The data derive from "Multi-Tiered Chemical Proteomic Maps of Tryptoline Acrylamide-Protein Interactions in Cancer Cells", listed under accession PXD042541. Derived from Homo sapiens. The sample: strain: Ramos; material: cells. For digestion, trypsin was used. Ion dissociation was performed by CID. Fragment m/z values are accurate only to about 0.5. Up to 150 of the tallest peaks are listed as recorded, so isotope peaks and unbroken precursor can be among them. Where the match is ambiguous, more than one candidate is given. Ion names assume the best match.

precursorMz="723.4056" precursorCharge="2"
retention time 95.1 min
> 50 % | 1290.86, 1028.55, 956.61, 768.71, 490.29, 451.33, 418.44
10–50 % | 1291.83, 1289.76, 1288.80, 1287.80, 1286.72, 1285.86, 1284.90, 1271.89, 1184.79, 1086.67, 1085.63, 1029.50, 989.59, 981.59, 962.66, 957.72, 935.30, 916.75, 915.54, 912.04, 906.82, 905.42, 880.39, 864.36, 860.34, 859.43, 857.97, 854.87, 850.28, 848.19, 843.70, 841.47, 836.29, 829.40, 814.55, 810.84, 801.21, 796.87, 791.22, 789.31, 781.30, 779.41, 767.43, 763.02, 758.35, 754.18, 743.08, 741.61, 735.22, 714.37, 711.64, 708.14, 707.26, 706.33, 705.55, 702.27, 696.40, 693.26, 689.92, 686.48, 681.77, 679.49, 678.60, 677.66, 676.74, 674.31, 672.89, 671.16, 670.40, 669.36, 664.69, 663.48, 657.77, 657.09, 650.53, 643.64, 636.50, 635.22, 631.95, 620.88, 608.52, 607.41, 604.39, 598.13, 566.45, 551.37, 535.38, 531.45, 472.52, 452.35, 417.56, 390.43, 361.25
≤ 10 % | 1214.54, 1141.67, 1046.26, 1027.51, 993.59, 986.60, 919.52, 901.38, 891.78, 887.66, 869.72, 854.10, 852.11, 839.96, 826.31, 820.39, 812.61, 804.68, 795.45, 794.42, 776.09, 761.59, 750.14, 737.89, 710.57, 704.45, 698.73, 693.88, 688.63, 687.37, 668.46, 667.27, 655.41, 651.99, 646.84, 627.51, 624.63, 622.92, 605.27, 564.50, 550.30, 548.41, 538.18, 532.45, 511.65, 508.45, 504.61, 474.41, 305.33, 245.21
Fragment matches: {"490.29": "y4+", "956.61": "b5+", "418.44": "b1+", "1028.55": "y8+", "1085.63": "b6+", "915.54": "y7+", "678.60": "b3+", "390.43": "a1+", "531.45": "b2+", "1029.50": "y8+ M+1", "361.25": "y3+", "957.72": "b5+ M+1", "1086.67": "b6+ M+1", "679.49": "b3+ M+1", "650.53": "a3+", "1184.79": "b7+", "245.21": "y2-NH3+", "532.45": "b2+ M+1"}
Likeliest peptide: [TMTpro]-LLFYDEVSR (confident, 99%)
Error: +5.5 ppm
Cleavages seen: 6 of 8
Protein match: Serine/threonine-protein kinase 11-interacting protein (STK11IP, Q8N1F8)
Taxon: Homo sapiens